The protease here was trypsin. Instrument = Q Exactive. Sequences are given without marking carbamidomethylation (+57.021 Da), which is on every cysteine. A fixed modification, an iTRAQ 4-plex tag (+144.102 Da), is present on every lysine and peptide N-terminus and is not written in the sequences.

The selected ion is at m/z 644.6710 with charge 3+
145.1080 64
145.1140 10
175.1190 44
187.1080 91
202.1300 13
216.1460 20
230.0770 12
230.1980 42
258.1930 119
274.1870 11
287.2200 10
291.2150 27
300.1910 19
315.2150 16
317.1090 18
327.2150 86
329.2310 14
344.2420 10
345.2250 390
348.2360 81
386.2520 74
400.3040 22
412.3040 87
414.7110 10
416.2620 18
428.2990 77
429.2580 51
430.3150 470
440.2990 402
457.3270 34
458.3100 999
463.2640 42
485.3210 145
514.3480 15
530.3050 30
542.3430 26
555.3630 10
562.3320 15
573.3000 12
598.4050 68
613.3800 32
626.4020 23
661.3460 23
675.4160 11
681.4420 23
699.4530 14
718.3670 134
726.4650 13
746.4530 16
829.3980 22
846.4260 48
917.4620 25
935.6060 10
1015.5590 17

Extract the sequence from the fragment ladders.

From precursor m/z 644.6710 and charge 3+, the neutral mass comes to 1930.991 Da.

With water plus a proton (19.018) as the starting point, the y ladder from the C-terminus reads:
y1 175.1190: +156.1012 = R
y2 274.1870: +99.0680 = V
y3 345.2250: +71.0380 = A
y4 416.2620: +71.0370 = A
y5 530.3050: +114.0430 = N
y6 661.3460: +131.0410 = M
y7 718.3670: +57.0210 = G
y8 846.4260: +128.0590 = Q
y9 917.4620: +71.0360 = A
Beyond the last y ion, up to the whole peptide (MH+): 1014.54 = a stretch that the mass alone does not identify

From a start of one proton (1.007), the b ions read from the N-terminal end:
b1 216.1460: +215.1387 = A with the terminal +144.10
b2 329.2310: +113.0850 = L/I
b3 386.2520: +57.0210 = G
b4 485.3210: +99.0690 = V
b5 598.4050: +113.0840 = L/I
b6 699.4530: +101.0480 = T
b 1015.5590: +316.1060 = a stretch that the mass alone does not identify

Partial sequence: ALGVLT[316.1060]AQGMNAAVR. L = Leu or Ile.

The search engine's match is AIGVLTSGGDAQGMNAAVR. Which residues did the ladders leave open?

The gap of 316.1060 is SGGD, calculated 316.102.
Peptide mass: 1931.002 Da (calculated).

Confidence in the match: very high
Fragment matches: {"y1 +R": 175.1190, "y2 +V": 274.1870, "y3 +A": 345.2250, "y4 +A": 416.2620, "y5 +N": 530.3050, "y6 +M": 661.3460, "y7 +G": 718.3670, "y8 +Q": 846.4260, "y9 +A": 917.4620, "b1 +A": 216.1460, "b2 +I": 329.2310, "b3 +G": 386.2520, "b4 +V": 485.3210, "b5 +L": 598.4050, "b6 +T": 699.4530, "b10": 1015.5590, "y3-H2O": 327.2150, "y8-NH3": 829.3980, "b6-H2O": 681.4420, "a4": 457.3270, "int. GGD": 230.0770, "int. SGGD": 317.1090, "cleaved tag": 145.1080}